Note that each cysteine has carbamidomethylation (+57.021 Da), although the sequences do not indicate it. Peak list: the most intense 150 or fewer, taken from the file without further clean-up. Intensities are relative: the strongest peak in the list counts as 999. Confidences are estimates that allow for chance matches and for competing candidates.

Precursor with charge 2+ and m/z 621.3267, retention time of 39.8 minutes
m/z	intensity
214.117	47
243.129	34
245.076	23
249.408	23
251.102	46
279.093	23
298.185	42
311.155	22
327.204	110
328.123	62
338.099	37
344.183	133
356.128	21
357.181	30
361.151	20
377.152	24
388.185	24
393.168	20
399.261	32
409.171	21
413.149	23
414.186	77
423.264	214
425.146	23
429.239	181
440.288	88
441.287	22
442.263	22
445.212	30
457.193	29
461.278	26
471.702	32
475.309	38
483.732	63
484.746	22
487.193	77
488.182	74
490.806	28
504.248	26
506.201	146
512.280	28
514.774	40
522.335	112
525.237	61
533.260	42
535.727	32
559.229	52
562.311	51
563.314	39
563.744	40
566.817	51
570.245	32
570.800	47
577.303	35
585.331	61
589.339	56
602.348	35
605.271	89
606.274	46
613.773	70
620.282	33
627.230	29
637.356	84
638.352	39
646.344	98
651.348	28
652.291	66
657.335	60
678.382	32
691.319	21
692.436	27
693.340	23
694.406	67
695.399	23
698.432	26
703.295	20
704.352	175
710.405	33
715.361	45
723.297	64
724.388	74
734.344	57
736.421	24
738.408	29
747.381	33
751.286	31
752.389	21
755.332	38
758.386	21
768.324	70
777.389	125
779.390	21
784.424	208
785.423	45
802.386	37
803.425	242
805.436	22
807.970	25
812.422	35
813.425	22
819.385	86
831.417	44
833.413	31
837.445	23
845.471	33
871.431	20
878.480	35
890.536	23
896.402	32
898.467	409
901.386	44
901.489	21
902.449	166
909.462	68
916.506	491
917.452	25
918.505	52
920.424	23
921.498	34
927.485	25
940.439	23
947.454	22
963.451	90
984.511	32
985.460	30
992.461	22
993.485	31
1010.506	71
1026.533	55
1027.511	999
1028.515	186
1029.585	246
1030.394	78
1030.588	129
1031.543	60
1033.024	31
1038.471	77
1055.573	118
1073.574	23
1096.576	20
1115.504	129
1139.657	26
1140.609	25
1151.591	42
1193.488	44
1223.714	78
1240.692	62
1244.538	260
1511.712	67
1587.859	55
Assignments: 423.264 -> y3 +YLK; 522.335 -> y4 +V; 637.356 -> y5 +D; 784.424 -> y6 +F; 898.467 -> y7 +N; 1027.511 -> y8 +E; 570.800 -> y9(2+) +I; 344.183 -> b3 +TIE; 819.385 -> b7; 703.295 -> b6-NH3; 504.248 -> int. IENF; 525.237 -> int. FDVY; 785.423 -> y6 13C; 1028.515 -> y8 13C
Interpretation: TIENFDVYLK (prob. 99%)
Mods: none | Intensity explained: 26% | Protein: Uncharacterized conserved protein (SAMN05444388_10135, A0A1M5FPD4) | Position in protein: 51-60 | Organism: Flavobacterium johnsoniae

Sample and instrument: Organism of origin: Flavobacterium johnsoniae. Protease used: trypsin. Instrument = timsTOF Pro.